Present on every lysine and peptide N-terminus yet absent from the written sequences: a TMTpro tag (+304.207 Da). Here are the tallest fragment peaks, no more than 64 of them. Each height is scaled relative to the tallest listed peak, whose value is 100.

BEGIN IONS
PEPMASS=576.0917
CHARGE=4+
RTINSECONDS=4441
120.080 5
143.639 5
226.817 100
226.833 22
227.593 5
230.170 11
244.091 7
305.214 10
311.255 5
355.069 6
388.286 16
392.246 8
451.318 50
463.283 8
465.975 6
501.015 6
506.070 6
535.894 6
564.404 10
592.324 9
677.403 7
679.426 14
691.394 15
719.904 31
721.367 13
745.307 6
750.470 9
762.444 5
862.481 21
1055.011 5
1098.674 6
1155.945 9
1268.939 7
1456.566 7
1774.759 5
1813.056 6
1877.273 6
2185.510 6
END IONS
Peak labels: 451.318 = y1 | 564.404 = y2 | 679.426 = y3 | 750.470 = y4 | 392.246 = b1 | 463.283 = b2 | 592.324 = b3 | 721.367 = b4 | 691.394 = b7²⁺ | 719.904 = b8²⁺ | 305.214 = intact tag
Possible sequences: {"SAEEIKDGIADLK": "99%"}
Calculated mass: 2300.3409 Da
Error: -1.4 ppm
Intensity explained: 37%
Bond coverage: 10 of 12
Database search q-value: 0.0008
Source protein: Adenine deaminase (ade, Q6MJY0)
Protein's organism: Bdellovibrio bacteriovorus

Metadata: The specimen is from Bdellovibrio bacteriovorus HD100. The sample: strain: HD100 and K-12 MG1655; material: cell pellet; genotype: wild type; medium: Ca/HEPES buffer. Digestion enzyme: trypsin. Data were collected on Orbitrap Fusion Lumos.